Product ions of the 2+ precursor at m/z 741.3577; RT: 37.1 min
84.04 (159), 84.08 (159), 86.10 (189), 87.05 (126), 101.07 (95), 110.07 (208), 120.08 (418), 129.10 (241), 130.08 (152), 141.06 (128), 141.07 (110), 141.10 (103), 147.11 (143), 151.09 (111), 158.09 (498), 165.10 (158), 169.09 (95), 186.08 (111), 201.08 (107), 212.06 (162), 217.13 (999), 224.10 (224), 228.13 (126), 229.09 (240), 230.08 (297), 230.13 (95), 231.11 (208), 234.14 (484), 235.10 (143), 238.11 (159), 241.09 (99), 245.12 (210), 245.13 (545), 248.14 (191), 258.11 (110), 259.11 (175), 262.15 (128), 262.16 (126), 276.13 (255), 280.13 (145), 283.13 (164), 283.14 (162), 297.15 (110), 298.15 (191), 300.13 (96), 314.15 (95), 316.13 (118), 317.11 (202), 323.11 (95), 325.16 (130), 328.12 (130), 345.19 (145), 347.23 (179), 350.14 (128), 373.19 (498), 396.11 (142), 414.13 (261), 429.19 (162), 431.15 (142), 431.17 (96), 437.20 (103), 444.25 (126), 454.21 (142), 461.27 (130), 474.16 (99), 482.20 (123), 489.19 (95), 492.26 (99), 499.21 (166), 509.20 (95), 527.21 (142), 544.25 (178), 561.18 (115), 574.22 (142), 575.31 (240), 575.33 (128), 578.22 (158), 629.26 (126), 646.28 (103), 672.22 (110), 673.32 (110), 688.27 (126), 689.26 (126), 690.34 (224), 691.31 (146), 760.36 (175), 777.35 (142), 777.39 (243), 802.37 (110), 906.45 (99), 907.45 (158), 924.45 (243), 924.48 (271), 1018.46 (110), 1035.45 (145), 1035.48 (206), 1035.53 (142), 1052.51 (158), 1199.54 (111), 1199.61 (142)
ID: NAPFQFSDNNLSK
Conf.: high, 99%
Other possibilities: none close
Precursor error: +4.2 ppm; Measured neutral mass: 1480.701 Da; Stretches of unproven order: N1-P3, L11-S12
Assigned peaks: 84.08 immonium K-NH3 | 86.10 immonium L/I | 87.05 a1 | 101.07 immonium Q | 147.11 y1 | 158.09 a2 | 283.14 b3 | 347.23 y3 | 444.25 y4-NH3 | 454.21 y8-NH3++ | 461.27 y4 | 575.31 y5 | 673.32 y6-NH3 | 690.34 y6 | 760.36 y7-NH3 | 777.39 y7 | 906.45 y8-H2O | 924.45 y8 | 1035.48 y9-NH3 | 1052.51 y9

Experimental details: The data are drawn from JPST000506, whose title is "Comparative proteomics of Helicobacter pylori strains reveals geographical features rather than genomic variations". The sample: organism: Helicobacter pylori. Proteins were subjected to digestion with trypsin.